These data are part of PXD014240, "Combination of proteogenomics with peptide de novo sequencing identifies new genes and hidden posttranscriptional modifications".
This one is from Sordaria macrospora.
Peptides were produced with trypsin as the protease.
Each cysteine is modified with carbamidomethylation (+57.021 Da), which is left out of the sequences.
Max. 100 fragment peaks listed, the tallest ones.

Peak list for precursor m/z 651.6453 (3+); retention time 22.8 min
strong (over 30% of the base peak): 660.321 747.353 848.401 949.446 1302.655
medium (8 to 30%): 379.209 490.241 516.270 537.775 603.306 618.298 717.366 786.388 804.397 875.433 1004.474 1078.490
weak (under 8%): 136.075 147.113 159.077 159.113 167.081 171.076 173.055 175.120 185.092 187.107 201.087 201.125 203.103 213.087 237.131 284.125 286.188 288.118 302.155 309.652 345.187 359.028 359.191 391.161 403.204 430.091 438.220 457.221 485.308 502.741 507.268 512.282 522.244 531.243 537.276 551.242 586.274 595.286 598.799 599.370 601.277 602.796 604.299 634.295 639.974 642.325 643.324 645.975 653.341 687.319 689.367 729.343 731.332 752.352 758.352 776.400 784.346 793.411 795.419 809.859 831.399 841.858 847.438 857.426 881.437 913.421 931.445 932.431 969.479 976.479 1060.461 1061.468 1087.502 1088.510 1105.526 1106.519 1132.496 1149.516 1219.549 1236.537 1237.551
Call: ARFDQVSAETTSGSHGFR (0.98)
Modifications: none
Elemental formula: C82H125N27O29
Precursor error: +0.2 ppm
Measured neutral mass: 1951.914 Da
Assignments: {"159.077": "int. SA", "159.113": "int. VS-28", "175.120": "y1", "185.092": "int. TT-18", "187.107": "int. VS", "201.087": "int. AE", "203.103": "int. TT", "288.118": "int. SAE", "302.155": "y5^2", "309.652": "b5^2", "359.191": "b6^2", "379.209": "y3", "391.161": "int. FDQ", "438.220": "b8^2", "490.241": "b4", "502.741": "b9^2", "516.270": "y4", "531.243": "y10-17^2", "586.274": "y5-17", "595.286": "b11-17^2", "601.277": "b5-17", "603.306": "y5", "618.298": "b5", "645.975": "precursor-17^3", "660.321": "y6", "689.367": "a6", "717.366": "b6", "729.343": "y7-18", "747.353": "y7", "776.400": "a7", "786.388": "b7-18", "804.397": "b7", "847.438": "a8", "848.401": "y8", "857.426": "b8-18", "875.433": "b8", "931.445": "y9-18", "932.431": "y9-17", "949.446": "y9", "976.479": "a9", "1004.474": "b9", "1061.468": "y10-17", "1078.490": "y10", "1087.502": "b10-18", "1088.510": "b10-17", "1105.526": "b10", "1132.496": "y11-17", "1149.516": "y11", "1219.549": "y12-17"}